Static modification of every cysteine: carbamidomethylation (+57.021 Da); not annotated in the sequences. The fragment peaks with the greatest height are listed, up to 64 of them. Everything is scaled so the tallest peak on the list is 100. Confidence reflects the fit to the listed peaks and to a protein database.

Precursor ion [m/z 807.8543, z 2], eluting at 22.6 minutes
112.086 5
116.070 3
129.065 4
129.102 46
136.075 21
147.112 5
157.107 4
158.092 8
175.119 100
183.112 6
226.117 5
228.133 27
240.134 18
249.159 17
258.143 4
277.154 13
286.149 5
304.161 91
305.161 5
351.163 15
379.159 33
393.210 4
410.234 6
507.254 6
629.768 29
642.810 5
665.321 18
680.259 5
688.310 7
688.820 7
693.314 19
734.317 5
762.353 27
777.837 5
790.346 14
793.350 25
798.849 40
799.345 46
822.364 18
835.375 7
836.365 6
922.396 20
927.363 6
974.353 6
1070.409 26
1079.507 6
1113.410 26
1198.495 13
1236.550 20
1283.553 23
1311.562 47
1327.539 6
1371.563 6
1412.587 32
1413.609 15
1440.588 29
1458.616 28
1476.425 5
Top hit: GAVEKGEELSCEER, carrying a sodium ion in place of a proton (+21.982 Da) at an undetermined site
ID confidence: 90%
Source protein: 14-3-3 protein sigma (SFN, P31947)
Identified fragments:
- immonium R-17, 112.086
- b2, 129.065
- y1-18, 157.107
- y1-17, 158.092
- y1, 175.119
- b3, 228.133
- y2-18, 286.149
- y2, 304.161
- a4, 351.163
- b4, 379.159
- b5, 507.254
- a7, 665.321
- y5, 680.259
- b7, 693.314
- y6, 793.350
- p-18^2+, 798.849
- p-17^2+, 799.345
- b8, 822.364
- y7, 922.396
- y10, 1236.550
- a12, 1283.553
- b12, 1311.562
- a13, 1412.587
- b13, 1440.588

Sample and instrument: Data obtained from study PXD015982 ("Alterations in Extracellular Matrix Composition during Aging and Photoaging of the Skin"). The biological material was derived from Homo sapiens. Sample details: material: skin, inner arm (sun-protected); extract: cellular fraction (NaCl/CHAPS). Digestion of the proteins employed trypsin. Spectra from LTQ Orbitrap Velos.